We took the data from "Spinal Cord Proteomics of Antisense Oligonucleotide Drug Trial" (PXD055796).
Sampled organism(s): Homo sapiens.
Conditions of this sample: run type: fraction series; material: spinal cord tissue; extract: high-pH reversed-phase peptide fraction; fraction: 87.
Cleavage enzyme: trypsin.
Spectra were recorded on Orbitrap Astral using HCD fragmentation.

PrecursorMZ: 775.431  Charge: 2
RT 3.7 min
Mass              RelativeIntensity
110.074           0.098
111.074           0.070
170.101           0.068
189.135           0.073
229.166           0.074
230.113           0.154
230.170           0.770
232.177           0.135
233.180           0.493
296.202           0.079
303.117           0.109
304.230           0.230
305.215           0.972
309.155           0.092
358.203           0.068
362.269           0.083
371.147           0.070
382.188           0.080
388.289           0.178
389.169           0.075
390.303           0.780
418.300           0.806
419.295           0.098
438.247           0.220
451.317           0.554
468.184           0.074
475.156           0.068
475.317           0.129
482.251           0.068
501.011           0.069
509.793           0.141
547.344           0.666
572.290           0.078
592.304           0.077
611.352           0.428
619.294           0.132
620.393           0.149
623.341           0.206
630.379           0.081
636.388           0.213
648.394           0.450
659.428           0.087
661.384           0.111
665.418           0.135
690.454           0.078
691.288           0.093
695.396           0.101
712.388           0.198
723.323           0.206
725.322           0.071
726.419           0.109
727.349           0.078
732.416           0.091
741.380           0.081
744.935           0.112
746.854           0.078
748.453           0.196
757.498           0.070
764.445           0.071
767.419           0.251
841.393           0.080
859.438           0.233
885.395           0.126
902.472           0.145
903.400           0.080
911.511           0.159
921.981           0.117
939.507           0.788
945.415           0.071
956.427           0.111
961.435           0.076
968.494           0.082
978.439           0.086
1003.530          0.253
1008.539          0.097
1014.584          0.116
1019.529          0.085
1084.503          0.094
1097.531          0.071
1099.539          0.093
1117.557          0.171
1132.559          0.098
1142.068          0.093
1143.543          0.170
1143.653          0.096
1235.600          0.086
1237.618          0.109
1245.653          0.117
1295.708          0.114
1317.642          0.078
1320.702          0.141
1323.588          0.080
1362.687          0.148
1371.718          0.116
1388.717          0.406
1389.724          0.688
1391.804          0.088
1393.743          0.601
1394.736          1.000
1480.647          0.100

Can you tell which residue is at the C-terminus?
Lysine, i.e. K.

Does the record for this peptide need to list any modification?
Yes, it bears a TMTpro tag on the N-terminus, carbamidomethylation on C6 and a TMTpro tag on K7.

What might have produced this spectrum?
[+304.2071]-LETQYC[+57.0215]K[+304.2071]
P(correct): 95%

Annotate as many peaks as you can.
305.215 [intact tag] | 418.300 [b1] | 939.507 [b5] | 390.303 [a1] | 547.344 [b2] | 451.317 [y1] | 648.394 [b3] | 611.352 [y2] | 1003.530 [y5] | 911.511 [a5] | 620.393 [a3] | 902.472 [y4] | 1132.559 [y6] | 1099.539 [b6] | 630.379 [b3-H2O]

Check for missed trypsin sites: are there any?
No, none.

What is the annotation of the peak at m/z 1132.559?
m/z 1132.559 represents y6, namely the last 6 residues (ETQYCK), charge 1+.

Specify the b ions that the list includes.
b1, b2, b3, b5 and b6.

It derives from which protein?
Microtubule-actin cross-linking factor 1, isoforms 1/2/3/4/5 (MACF1, Q9UPN3), residues 661 to 667.